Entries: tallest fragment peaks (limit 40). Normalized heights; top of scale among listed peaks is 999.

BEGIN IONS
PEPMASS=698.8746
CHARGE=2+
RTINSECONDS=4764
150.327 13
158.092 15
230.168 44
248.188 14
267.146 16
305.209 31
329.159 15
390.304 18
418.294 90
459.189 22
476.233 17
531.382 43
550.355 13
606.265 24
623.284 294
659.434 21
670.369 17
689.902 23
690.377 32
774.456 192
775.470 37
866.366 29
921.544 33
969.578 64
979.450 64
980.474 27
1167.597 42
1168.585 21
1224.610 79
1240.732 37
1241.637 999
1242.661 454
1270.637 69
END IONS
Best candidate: [TMTpro]-LLQDFFN[Ammonia-loss]GR 65%
Observed mass: 1395.735 Da
Annotation: 158.092 y1-NH3, 305.209 cleaved tag, 329.159 y3, 390.304 a1, 418.294 b1, 459.189 y4-NH3, 476.233 y4, 531.382 b2, 606.265 y5-NH3, 623.284 y5, 659.434 b3, 690.377 precursor-NH3++, 774.456 b4, 866.366 y7, 921.544 b5, 979.450 y8

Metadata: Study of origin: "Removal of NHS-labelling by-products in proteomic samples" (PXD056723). Species in the dataset: Homo sapiens and Bos taurus. Conditions of this sample: strain: Expi293; material: cell line tryptic peptides; treatment: Tris quench. Enzyme used for proteolysis: trypsin. Mass spectrometer: Orbitrap Ascend. Fragmentation method: HCD.